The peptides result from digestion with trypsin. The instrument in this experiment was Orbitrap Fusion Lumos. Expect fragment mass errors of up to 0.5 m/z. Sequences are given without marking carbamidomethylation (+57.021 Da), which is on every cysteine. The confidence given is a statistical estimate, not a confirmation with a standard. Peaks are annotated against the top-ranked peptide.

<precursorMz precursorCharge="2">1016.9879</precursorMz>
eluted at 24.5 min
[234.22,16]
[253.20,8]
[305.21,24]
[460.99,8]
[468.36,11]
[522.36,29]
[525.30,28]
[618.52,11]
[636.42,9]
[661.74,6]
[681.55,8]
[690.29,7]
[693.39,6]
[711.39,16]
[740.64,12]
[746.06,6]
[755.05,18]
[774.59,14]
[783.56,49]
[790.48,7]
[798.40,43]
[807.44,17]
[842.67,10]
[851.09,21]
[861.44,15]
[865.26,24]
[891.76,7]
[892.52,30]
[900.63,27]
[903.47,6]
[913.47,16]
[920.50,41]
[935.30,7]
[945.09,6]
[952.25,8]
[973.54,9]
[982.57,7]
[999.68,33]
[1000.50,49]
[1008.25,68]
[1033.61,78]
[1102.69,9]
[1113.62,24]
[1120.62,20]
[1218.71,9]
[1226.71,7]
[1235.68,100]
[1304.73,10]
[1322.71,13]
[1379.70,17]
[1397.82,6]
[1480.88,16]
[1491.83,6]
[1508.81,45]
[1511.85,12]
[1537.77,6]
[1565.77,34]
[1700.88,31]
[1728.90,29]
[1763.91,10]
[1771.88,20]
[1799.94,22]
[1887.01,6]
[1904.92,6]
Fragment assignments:
- y2 +SK, 234.22
- y3 +A, 305.21
- y4 +Y, 468.36
- y5 +G, 525.30
- y7 +GE, 711.39
- y8 +S, 798.40
- y9 +D, 913.47
- y10 +S, 1000.50
- y11 +I, 1113.62
- y12 +I, 1226.71
- y14 +GN, 1397.82
- y15 +N, 1511.85
- y17 +HD, 1763.91
- b4, 522.36
- b5 +N, 636.42
- b7 +GN, 807.44
- b8 +I, 920.50
- b9 +I, 1033.61
- b10 +S, 1120.62
- b11 +D, 1235.68
- b12 +S, 1322.71
- b13 +G, 1379.70
- b14 +E, 1508.81
- b14 2+, 755.05
- b15 +G, 1565.77
- b15 2+, 783.56
- b16 +Y, 1728.90
- b17 +A, 1799.94
- b17 2+, 900.63
- b18 +S, 1887.01
- y10-H2O, 982.57
- b2-NH3, 253.20
- b7-NH3, 790.48
- b8-NH3, 903.47
- b10-H2O, 1102.69
- b11-NH3, 1218.71
- b12-H2O, 1304.73
- b14-NH3, 1491.83
- b14-H2O 2+, 746.06
- a8, 892.52
- a15, 1537.77
- a16, 1700.88
- a17, 1771.88
- b11 2+ or b5-H2O, 618.52
- prec-H2O 2+, 1008.25
Candidate: LRHDNGNIISDSGEGYASK
P(correct): 0.99
Modified residues: none; Monoisotopic mass: 2031.9610 Da; Explained intensity: 82%; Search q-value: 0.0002; Stretches of unproven order: L1-R2, H3-D4, G6-N7